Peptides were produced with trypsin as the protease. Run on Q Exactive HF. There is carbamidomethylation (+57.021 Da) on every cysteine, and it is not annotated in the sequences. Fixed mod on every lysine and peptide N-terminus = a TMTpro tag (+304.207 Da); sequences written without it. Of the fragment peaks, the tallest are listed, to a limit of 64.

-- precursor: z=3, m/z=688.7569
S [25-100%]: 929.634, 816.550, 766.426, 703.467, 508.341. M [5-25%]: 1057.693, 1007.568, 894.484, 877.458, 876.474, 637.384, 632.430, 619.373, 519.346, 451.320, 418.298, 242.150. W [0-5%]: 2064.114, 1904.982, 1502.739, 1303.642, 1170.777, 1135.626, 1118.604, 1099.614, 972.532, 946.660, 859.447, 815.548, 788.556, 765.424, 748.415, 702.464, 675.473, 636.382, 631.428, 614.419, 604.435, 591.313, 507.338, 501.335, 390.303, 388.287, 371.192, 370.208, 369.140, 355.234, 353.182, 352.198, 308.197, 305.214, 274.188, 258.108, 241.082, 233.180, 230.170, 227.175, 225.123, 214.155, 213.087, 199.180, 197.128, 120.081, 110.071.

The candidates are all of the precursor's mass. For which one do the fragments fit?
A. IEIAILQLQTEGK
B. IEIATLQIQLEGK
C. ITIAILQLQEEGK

Final answer: C, ITIAILQLQEEGK.

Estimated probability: 99%
Fragment annotation:
451.320  y1
508.341  y2
637.384  y3
766.426  y4
894.484  y5
1007.568  y6
1135.626  y7
418.298  b1
519.346  b2
632.430  b3
703.467  b4
816.550  b5
929.634  b6
1057.693  b7
1170.777  b8
619.373  y3-H2O
748.415  y4-H2O
876.474  y5-H2O
877.458  y5-NH3
1118.604  y7-NH3
501.335  b2-H2O
614.419  b3-H2O
390.303  a1
604.435  a3
675.473  a4
788.556  a5
199.180  internal-IL-CO
214.155  internal-LQ-CO
227.175  internal-IL
242.150  internal-LQ
258.108  internal-QE
353.182  internal-LQE-H2O
355.234  internal-ILQ
370.208  internal-QLQ
371.192  internal-LQE
305.214  cleaved tag